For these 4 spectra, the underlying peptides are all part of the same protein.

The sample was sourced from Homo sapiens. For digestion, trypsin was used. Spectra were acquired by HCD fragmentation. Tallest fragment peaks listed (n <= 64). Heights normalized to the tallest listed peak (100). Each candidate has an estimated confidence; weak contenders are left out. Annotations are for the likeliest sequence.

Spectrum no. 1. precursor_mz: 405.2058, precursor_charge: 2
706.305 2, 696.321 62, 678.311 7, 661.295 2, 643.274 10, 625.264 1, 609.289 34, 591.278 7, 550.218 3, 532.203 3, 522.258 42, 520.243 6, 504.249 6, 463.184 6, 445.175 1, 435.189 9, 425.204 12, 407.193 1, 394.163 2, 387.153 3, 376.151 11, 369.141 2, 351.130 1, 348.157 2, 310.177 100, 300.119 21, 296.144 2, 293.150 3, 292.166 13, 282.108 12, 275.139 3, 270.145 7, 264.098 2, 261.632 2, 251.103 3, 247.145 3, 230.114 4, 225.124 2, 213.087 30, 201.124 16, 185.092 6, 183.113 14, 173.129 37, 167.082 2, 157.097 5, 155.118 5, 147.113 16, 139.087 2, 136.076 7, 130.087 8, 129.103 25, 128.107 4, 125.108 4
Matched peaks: 147.113 = y1 +K | 310.177 = y2 +Y | 425.204 = y3 +D | 522.258 = y4 +P | 261.632 = y4^2+ | 609.289 = y5 +S | 696.321 = y6 +S | 201.124 = b2 +IS | 129.103 = y1-H2O | 130.087 = y1-NH3 | 292.166 = y2-H2O | 293.150 = y2-NH3 | 407.193 = y3-H2O | 504.249 = y4-H2O | 591.278 = y5-H2O | 296.144 = y5-H2O^2+ | 678.311 = y6-H2O | 183.113 = b2-H2O | 270.145 = b3-H2O | 173.129 = a2 | 157.097 = internal SP-CO | 167.082 = internal SP-H2O | 185.092 = internal SP | 213.087 = internal PD | 282.108 = internal SPD-H2O | 300.119 = internal SPD | 376.151 = internal PDY | 387.153 = internal SSPD | 463.184 = internal SPDY | 136.076 = Imm-Y
What it could be: {"ISSPDYK": "99%"}

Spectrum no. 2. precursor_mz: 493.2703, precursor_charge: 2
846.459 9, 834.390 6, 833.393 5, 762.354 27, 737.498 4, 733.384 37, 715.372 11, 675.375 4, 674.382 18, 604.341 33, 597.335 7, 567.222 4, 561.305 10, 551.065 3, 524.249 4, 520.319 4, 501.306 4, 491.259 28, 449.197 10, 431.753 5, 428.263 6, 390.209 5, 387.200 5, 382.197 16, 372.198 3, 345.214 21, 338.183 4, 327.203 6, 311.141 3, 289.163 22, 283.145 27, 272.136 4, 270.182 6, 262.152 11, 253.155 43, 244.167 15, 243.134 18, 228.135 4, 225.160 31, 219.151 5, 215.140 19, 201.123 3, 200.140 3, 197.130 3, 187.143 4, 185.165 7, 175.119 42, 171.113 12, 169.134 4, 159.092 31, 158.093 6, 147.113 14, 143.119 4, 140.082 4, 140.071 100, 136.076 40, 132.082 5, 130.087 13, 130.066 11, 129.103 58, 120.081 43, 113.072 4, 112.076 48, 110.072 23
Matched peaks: 175.119 = y1 +R | 262.152 = y2 +S | 390.209 = y3 +Q | 491.259 = y4 +T | 604.341 = y5 +L | 733.384 = y6 +E | 846.459 = y7 +L | 140.071 = b1 +(ac)-P | 253.155 = b2 +L | 382.197 = b3 +E | 158.093 = y1-NH3 | 372.198 = y3-H2O | 715.372 = y6-H2O | 112.076 = a1 | 225.160 = a2 | 187.143 = internal LT-CO | 197.130 = internal LT-H2O | 215.140 = internal LT | 243.134 = internal LE
What it could be: {"(ac)-PLELTQSR": "99%"}

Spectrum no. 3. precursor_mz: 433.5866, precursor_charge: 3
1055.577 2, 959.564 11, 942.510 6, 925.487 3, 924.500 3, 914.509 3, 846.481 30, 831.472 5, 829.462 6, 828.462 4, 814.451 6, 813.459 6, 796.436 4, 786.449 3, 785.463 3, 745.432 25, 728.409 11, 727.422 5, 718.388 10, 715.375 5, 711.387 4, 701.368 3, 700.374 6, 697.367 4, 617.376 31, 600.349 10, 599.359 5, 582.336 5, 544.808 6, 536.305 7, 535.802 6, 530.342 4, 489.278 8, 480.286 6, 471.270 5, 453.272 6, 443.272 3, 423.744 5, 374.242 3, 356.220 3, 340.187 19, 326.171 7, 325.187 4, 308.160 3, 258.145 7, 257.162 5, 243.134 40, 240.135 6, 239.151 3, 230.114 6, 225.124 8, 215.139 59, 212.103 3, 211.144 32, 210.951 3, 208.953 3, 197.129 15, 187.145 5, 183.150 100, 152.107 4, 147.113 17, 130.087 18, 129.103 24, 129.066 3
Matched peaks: 147.113 = y1 +K | 374.242 = y3 +VQ | 530.342 = y4 +R | 617.376 = y5 +S | 745.432 = y6 +Q | 846.481 = y7 +T | 423.744 = y7^2+ | 959.564 = y8 +L | 480.286 = y8^2+ | 544.808 = y9^2+ +E | 211.144 = b2 +PL | 340.187 = b3 +E | 453.272 = b4 +L | 129.103 = y1-H2O | 130.087 = y1-NH3 | 258.145 = y2-NH3 | 257.162 = y4-NH3^2+ | 599.359 = y5-H2O | 600.349 = y5-NH3 | 727.422 = y6-H2O | 728.409 = y6-NH3 | 829.462 = y7-NH3 | 535.802 = y9-H2O^2+ | 536.305 = b5-H2O | 183.150 = a2 | 187.145 = internal LT-CO | 197.129 = internal LT-H2O | 212.103 = internal TQ-H2O | 215.139 = internal LT | 225.124 = internal LE-H2O | 230.114 = internal TQ | 243.134 = internal LE | 356.220 = internal LEL | 471.270 = internal QSRV
What it could be: {"PLELTQSRVQK": "99%"}

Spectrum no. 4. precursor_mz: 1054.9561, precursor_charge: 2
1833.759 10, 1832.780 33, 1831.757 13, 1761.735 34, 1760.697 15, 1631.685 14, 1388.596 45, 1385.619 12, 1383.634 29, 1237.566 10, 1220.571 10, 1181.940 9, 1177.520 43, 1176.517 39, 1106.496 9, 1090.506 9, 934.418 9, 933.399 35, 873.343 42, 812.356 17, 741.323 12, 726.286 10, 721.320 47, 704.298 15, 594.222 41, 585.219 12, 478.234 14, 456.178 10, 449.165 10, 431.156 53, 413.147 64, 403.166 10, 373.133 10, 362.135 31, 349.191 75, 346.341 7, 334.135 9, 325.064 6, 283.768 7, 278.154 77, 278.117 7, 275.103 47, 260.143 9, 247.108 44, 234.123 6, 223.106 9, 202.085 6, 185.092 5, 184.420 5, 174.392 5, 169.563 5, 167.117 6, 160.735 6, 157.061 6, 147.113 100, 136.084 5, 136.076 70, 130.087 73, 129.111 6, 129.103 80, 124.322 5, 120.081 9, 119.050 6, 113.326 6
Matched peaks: 147.113 = y1 +K | 278.154 = y2 +M | 349.191 = y3 +A | 478.234 = y4 +E | 721.320 = y6 +NE | 933.399 = y8 +PD | 1383.634 = y11 +FFR | 275.103 = b2 +(pyro)-QY | 362.135 = b3 +S | 449.165 = b4 +S | 873.343 = b7 +YNF | 1176.517 = b9 +FR | 1388.596 = b11 +PD | 1631.685 = b13 +NE | 1831.757 = b15 +EA | 129.103 = y1-H2O | 130.087 = y1-NH3 | 260.143 = y2-H2O | 704.298 = y6-NH3 | 431.156 = b4-H2O | 594.222 = b5-H2O | 247.108 = a2 | 373.133 = internal NEE | 585.219 = internal PDNEE | 120.081 = Imm-F | 136.076 = Imm-Y | 1177.520 = b9 isotope
What it could be: {"(pyro)-QYSSYNFFRPDNEEAMK": "99%"}

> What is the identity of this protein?
6-phosphofructo-2-kinase/fructose-2,6-bisphosphatase 3 (PFKFB3, Q16875).

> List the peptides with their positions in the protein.
PLELTQSR (2-9), PLELTQSRVQK (2-12), QYSSYNFFRPDNEEAMK (81-97), ISSPDYK (170-176).

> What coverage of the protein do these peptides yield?
7%, that is 35 of 520 residues.